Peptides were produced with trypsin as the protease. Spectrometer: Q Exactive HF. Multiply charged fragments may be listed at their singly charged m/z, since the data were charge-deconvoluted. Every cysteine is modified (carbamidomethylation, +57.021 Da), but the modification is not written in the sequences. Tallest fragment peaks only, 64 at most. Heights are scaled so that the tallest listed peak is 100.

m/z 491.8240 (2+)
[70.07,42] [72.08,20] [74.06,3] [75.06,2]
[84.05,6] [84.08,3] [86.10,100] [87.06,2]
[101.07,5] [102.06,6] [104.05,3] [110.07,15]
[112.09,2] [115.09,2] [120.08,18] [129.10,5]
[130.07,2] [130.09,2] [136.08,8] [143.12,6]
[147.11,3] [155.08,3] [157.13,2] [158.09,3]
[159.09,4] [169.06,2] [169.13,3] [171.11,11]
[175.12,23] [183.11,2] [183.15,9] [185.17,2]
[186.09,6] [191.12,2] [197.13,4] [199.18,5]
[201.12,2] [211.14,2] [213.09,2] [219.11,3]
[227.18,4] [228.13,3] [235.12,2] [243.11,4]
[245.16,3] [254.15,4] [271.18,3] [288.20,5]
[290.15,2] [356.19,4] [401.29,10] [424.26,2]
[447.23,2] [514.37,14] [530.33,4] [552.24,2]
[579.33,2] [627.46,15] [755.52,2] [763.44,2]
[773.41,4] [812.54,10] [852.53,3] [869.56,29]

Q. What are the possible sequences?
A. LGGQLLLLR
P(correct): 99%

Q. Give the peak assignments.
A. 175.12 = y1, 288.20 = y2, 401.29 = y3, 514.37 = y4, 627.46 = y5, 755.52 = y6, 812.54 = y7, 869.56 = y8, 171.11 = b2, 228.13 = b3, 356.19 = b4, 158.09 = y1-NH3, 271.18 = y2-NH3, 852.53 = y8-NH3, 143.12 = a2, 186.09 = internal GQ, 199.18 = internal LL-CO, 227.18 = internal LL, 243.11 = internal GGQ, 84.05 = imm Q-NH3, 86.10 = imm L/I, 101.07 = imm Q, 112.09 = imm R-NH3

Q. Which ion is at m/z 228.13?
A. The peak at m/z 228.13 is assigned to b3, which represents the first 3 residues (LGG), charge 1+.